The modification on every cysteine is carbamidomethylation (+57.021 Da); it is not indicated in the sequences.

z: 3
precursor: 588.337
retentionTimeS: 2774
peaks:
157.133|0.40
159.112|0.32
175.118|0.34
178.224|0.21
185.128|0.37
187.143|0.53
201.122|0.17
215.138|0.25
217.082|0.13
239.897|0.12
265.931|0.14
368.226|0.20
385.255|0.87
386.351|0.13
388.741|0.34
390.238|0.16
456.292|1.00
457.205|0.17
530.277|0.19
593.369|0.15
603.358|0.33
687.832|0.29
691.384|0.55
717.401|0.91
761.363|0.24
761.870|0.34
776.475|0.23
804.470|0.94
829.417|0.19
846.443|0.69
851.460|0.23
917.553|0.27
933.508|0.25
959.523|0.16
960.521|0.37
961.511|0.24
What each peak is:
175.12 → y1 +R
385.26 → y3 +PL
456.29 → y4 +A
603.36 → y5 +F
717.40 → y6 +N
846.44 → y7 +E
959.52 → y8 +I
185.13 → b2 +IA
691.38 → b7
804.47 → b8 +I
917.55 → b9 +I
368.23 → y3-17
829.42 → y7-17
157.13 → a2
776.48 → a8
What it could be:
#1 IAVVHNGIIENFAPLR	0.99
Formula: C81H131N23O21
Calculated monoisotopic mass: 1761.9890 Da
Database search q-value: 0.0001
Neutral mass: 1761.989 Da

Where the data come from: The sample was sourced from Mycolicibacterium smegmatis. The sample: material: cells; genotype: ApeB-FLAG; treatment: anhydrotetracycline induction; dose: 10 ng/mL anhydrotetracycline; time: stationary phase (24 h); medium: Middlebrook 7H9 with 0.2% glycerol and 0.05% Tween 80; extract: anti-FLAG immunoprecipitation eluate. Peptides were produced with trypsin as the protease. Instrument = Orbitrap Fusion Lumos; fragmentation = HCD.